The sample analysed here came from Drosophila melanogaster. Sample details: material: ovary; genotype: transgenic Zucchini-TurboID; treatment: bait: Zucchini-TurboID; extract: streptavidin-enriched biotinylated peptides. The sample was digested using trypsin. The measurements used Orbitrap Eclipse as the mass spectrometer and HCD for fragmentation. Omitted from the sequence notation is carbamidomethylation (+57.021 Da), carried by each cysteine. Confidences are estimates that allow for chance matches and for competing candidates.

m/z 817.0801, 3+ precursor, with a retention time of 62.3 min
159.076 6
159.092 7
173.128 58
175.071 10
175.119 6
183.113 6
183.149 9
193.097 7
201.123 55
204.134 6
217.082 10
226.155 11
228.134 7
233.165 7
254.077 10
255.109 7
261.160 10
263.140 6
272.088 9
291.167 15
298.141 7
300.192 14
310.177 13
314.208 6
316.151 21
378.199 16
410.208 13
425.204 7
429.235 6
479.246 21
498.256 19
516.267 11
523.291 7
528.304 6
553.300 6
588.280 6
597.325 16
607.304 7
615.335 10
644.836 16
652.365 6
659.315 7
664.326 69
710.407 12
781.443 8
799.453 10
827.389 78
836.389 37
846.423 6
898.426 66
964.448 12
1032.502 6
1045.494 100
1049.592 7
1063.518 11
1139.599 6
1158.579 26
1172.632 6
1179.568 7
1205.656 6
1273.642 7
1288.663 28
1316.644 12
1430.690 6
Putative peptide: SIVTDVLAGYNGTIFAYGQTSSGK, 99%
PTMs: none; Formula: C109H169N27O37; Backbone bonds with an ion: 17 of 23
Peak annotations: 159.076 = internal GT | 173.128 = a_2 | 175.071 = internal SS | 183.113 = b_2-18 | 201.123 = b_2 | 204.134 = y_2 | 217.082 = internal TD | 233.165 = internal IF-28 | 261.160 = internal IF | 291.167 = y_3 | 298.141 = internal VTD-18 | 300.192 = b_3 | 314.208 = internal IVT | 316.151 = internal VTD | 378.199 = y_4 | 429.235 = internal IVTD | 479.246 = y_5 | 498.256 = b_5-18 | 516.267 = b_5 | 597.325 = b_6-18 | 607.304 = y_6 | 615.335 = b_6 | 664.326 = y_7 | 710.407 = b_7-18 | 781.443 = b_8-18 | 799.453 = b_8 | 827.389 = y_8 | 898.426 = y_9 | 1045.494 = y_10 | 1158.579 = y_11 | 1273.642 = b_13-18 | 1316.644 = y_13 | 1430.690 = y_14